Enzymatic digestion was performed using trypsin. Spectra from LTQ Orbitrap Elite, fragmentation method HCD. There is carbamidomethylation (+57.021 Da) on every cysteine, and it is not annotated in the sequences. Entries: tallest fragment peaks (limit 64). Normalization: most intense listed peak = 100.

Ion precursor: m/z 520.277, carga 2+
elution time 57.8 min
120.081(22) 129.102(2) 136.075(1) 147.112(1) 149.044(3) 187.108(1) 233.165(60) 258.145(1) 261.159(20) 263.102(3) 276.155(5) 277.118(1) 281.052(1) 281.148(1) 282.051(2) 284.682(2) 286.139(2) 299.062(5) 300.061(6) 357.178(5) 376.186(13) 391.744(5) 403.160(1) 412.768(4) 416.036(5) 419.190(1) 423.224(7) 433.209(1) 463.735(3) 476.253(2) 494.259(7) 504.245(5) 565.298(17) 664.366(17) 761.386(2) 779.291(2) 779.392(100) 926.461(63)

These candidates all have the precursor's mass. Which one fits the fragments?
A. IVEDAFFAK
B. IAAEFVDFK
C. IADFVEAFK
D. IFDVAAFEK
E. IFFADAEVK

Candidate D.

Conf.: firm
Marked peaks: 120.081: imm(F); 129.102: y1-H2O; 147.112: y1; 233.165: a2; 258.145: y2-H2O; 261.159: b2; 263.102: FD internal; 276.155: y2; 277.118: FE internal; 286.139: DVA internal; 357.178: DVAA internal; 376.186: b3; 419.190: AAFE internal; 423.224: y3; 433.209: FDVA internal; 463.735: y8++; 476.253: y4-H2O; 494.259: y4; 565.298: y5; 664.366: y6; 761.386: y7-H2O; 779.392: y7; 926.461: y8